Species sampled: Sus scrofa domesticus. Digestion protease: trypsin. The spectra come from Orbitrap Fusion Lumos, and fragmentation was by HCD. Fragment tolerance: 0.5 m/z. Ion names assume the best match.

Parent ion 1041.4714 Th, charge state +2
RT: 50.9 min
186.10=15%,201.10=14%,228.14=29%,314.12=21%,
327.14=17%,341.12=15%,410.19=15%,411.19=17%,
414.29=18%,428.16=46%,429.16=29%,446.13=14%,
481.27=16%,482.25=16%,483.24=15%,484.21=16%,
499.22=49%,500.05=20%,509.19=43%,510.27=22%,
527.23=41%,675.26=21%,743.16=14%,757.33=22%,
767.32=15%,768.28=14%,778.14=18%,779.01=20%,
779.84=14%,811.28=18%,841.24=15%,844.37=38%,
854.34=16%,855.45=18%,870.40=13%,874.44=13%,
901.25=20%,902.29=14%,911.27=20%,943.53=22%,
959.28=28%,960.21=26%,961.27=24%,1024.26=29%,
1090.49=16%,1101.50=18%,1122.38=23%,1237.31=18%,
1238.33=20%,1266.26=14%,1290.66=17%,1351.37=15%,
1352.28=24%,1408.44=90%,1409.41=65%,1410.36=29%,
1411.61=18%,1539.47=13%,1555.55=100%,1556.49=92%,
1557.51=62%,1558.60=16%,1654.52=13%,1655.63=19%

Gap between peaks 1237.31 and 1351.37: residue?
The two peaks differ by 114.06; this matches asparagine (N), residue mass 114.04.

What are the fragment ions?
341.12 y3, 499.22 y5, 743.16 y7, 844.37 y8, 959.28 y9, 1122.38 y10, 1237.31 y11, 1351.37 y12, 1408.44 y13, 1555.55 y14, 1654.52 y15, 201.10 b2, 314.12 b3, 428.16 b4, 527.23 b5, 1238.33 b11, 481.27 y5-H2O, 410.19 b4-H2O, 411.19 b4-NH3, 509.19 b5-H2O, 500.05 y5 isotope, 1409.41 y13 isotope, 1556.49 y14 isotope

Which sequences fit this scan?
EALNVFGNDYDTEDGTGVR[Label:13C(6)15N(4)] (prob. 0.99)

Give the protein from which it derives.
UDP-glucose 4-epimerase (GALE, A0A8D0R6C2), residues 221 to 239.

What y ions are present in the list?
y3, y5, y7, y8, y9, y10, y11, y12, y13, y14 and y15.